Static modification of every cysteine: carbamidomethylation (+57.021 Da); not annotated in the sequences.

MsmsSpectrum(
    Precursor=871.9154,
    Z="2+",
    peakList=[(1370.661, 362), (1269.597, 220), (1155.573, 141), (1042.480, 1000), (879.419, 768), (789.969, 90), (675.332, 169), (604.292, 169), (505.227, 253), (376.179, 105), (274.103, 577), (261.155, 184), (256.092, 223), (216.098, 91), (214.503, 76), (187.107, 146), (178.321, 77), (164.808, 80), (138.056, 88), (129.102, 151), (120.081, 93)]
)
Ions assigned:
261.155: y(2) +NK
376.179: y(3) +D
505.227: y(4) +E
604.292: y(5) +V
675.332: y(6) +A
879.419: y(8) +GF
1042.480: y(9) +Y
1155.573: y(10) +L
1269.597: y(11) +N
1370.661: y(12) +T
274.103: b(3) +ASD
129.102: y(1)-H2O
256.092: b(3)-H2O
216.098: int TN
120.081: imm. F
Matches:
- ASDVTNLYGFAVEDNK | 99%
Theoretical neutral mass: 1741.8159 Da; Mass error: +0.2 ppm; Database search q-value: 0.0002; Source protein: Hypothetical lipoprotein (Fjoh_0092, A5FNU6); Taxon: Flavobacterium johnsoniae; Neutral mass: 1741.816 Da; Order not shown by the fragments: A1-D3, G9-F10, N15-K16

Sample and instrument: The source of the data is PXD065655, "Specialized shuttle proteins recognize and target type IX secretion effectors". The origin of the sample is Flavobacterium johnsoniae. Recorded for this sample: strain: CJ1827 (streptomycin-resistant derivative of ATCC 17061); material: cell lysate; medium: Casitone Yeast Extract (CYE); extract: anti-GFP co-immunoprecipitation after DSSO cross-linking. Protease used: trypsin. Spectrometer: Q Exactive Plus. Where isotope peaks gave a fragment's charge, it was converted to its singly charged m/z.